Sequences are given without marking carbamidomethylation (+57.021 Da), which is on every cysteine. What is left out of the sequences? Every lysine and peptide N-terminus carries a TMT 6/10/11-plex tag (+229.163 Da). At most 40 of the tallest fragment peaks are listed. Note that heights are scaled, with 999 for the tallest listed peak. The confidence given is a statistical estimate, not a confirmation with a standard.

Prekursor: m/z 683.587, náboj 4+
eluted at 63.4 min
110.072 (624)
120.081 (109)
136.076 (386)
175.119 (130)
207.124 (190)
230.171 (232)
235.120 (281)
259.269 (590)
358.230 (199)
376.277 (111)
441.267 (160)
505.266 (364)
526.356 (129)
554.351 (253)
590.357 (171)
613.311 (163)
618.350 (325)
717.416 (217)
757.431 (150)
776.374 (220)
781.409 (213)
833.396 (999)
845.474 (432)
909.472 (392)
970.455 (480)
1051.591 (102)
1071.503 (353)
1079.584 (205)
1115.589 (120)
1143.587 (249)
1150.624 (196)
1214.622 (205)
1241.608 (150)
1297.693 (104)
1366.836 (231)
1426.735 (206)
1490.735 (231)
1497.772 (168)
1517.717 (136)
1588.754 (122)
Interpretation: QM[Oxidation]IYQPHAFEAVTHGYFYQR
Confidence in the match: 0.99
Also possible: none found
Explained intensity: 87%; Cleavages seen: 14 of 19; From protein: Cell wall hydrolase CwlJ (cwlJ, P42249); Protein positions: 56-75; Neutral mass: 2730.319 Da
Labelled peaks: 833.396 (y6), 110.072 (Imm-H), 970.455 (y7), 845.474 (b5-64), 909.472 (b5), 136.076 (Imm-Y), 505.266 (b2), 1071.503 (y8), 618.350 (b3), 235.120 (int. PH), 554.351 (b3-64), 1143.587 (b7), 230.171 (whole tag), 1490.735 (b10), 776.374 (y5), 717.416 (b4-64), 781.409 (b4), 1426.735 (b10-64), 1214.622 (b8), 1079.584 (b7-64), 358.230 (b1), 1150.624 (b8-64), 207.124 (int. PH-28), 590.357 (a3), 1497.772 (b11-64), 613.311 (y4), 441.267 (b2-64), 1241.608 (y10), 1517.717 (y12), 175.119 (y1), 1588.754 (y13), 1115.589 (a7), 120.081 (Imm-F), 1297.693 (b9-64)

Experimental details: Origin (species): Bacillus subtilis PY79. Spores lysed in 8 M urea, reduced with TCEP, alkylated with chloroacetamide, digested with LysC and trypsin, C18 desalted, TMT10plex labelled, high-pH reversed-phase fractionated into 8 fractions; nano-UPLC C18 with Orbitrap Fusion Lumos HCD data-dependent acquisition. Sample conditions: strain: PY79; material: mature spores; extract: high pH reversed-phase peptide fraction; fraction: 5. The protease here was trypsin.